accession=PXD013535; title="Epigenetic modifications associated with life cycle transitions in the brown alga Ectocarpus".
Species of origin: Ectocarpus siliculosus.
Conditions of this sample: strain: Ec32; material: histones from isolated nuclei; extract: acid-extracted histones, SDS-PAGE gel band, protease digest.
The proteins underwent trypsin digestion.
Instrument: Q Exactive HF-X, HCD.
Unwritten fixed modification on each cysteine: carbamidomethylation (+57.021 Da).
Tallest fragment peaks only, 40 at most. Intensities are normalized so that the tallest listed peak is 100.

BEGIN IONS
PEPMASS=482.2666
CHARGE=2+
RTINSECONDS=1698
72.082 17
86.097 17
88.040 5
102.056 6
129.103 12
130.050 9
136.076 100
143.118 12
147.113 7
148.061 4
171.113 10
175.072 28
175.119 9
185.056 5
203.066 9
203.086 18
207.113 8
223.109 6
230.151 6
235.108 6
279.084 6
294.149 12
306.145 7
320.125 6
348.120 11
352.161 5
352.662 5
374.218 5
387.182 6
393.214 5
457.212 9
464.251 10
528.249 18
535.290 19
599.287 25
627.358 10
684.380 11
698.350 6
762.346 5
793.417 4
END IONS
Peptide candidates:
#1 VALQQYNK | good
Mods: none
Formula: C43H70N12O13
Error: +0.1 ppm
Share of listed intensity explained: 37%
Backbone bonds with an ion: 2 of 7
From protein: Photosystem II reaction center protein Y (psbY, D1J7C2)
Position in protein: 26-33
Protein's organism: Ectocarpus siliculosus
Neutral mass: 962.519 Da
Order taken from the database: V1-A2, L3-N7
Fragment assignments: 136.076 (imm(Y)), 72.082 (imm(V)), 86.097 (imm(L/I)), 129.103 (y1-H2O), 143.118 (a2), 171.113 (b2), 147.113 (y1), 793.417 (y6)
Further peaks fit a co-eluting peptide: DSYAAYM[+15.9949]K, charge 2, m/z 482.71; its peaks: 203.066 (b2), 294.149 (y2), 457.212 (y3), 528.249 (y4), 599.287 (y5), 762.346 (y6)